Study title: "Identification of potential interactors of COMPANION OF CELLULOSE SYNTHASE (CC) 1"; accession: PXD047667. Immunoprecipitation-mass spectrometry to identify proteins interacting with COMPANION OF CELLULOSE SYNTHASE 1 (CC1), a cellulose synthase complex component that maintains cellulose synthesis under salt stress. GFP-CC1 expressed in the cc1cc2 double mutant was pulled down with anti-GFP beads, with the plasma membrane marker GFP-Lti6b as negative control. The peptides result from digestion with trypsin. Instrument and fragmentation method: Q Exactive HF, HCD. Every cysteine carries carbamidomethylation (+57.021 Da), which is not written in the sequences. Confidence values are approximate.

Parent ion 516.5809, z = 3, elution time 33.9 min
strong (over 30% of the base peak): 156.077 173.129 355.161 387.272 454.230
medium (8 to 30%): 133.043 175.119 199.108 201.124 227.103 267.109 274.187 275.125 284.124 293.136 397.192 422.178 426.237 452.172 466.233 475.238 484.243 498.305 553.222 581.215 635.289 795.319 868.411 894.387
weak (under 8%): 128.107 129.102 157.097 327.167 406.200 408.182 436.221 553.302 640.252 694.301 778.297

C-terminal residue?
H = histidine.

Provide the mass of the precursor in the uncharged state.
1546.721 Da, found by subtracting 1.00728 from the m/z and multiplying the difference by 3.

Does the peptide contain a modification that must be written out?
No.

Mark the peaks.
| m/z | ion |
|---|---|
| 156.077 | y1 +H |
| 293.136 | y2 +H |
| 422.178 | y3 +E |
| 635.289 | y5 +NV |
| 795.319 | y6 +C |
| 894.387 | y7 +V |
| 201.124 | b2 +SI |
| 484.243 | b5 +PEG |
| 275.125 | y2-H2O |
| 778.297 | y6-NH3 |
| 466.233 | b5-H2O |
| 173.129 | a2 |
| 284.124 | int PEG |
| 355.161 | int PEGA |
| 454.230 | int PEGAV |
| 553.302 | int PEGAVV |
| 133.043 | imm(C(cam)) |

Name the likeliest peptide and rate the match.
SIPEGAVVCNVEHH (99%)

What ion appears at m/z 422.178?
What appears at m/z 422.178 is y3, namely the last 3 residues (EHH), charge 1+.